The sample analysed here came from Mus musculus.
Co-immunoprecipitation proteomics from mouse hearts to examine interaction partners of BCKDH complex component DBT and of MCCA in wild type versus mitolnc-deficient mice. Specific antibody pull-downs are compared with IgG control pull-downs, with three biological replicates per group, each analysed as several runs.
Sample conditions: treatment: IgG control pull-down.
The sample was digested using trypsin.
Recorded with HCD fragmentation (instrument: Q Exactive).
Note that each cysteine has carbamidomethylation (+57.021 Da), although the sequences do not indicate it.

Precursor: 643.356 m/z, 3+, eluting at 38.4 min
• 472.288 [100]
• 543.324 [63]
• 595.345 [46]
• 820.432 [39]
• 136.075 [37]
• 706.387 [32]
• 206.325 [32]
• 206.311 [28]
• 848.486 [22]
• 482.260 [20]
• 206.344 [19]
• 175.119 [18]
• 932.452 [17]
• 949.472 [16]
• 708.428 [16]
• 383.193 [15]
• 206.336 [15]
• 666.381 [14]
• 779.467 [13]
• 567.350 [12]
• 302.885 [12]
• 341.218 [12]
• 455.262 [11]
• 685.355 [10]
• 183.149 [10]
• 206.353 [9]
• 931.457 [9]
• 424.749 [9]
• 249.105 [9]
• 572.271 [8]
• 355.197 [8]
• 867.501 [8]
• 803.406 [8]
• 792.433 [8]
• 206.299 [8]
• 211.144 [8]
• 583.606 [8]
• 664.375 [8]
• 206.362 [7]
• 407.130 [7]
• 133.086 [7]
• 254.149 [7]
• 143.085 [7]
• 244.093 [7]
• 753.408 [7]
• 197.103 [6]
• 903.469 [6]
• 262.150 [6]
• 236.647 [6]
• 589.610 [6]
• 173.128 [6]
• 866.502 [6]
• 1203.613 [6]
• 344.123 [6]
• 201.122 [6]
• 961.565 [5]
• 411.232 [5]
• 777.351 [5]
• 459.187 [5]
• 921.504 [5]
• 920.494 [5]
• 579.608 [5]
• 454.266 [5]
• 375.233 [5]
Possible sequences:
1) LPN(deam)GLVIASLENYAPLSR (very likely, 95%)
Modified residues: deamidation on N3
Backbone bonds with an ion: 14 of 17
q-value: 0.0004
Organism: Mus musculus
Precursor neutral mass: 1927.046 Da
Order not shown by the fragments: L1-P2, N3-G4, L5-V6
Interpreted peaks: 472.288 is y_4 | 543.324 is y_5 | 595.345 is b_6 | 820.432 is y_7 | 136.075 is imm Y | 706.387 is y_6 | 848.486 is b_9-H2O | 482.260 is int(PN(deam)GLV) | 175.119 is y_1 | 932.452 is y_8-NH3 | 949.472 is y_8 | 708.428 is b_7 | 383.193 is b_4 | 779.467 is b_8 | 567.350 is a_6 | 455.262 is y_4-NH3 | 183.149 is a_2 | 931.457 is y_8-H2O | 355.197 is a_4 | 803.406 is y_7-NH3 | 211.144 is b_2 | 244.093 is int(EN) | 262.150 is y_2 | 236.647 is y_4++ | 173.128 is int(SL-CO) | 866.502 is b_9 | 201.122 is int(SL) | 961.565 is b_10-H2O | 375.233 is y_3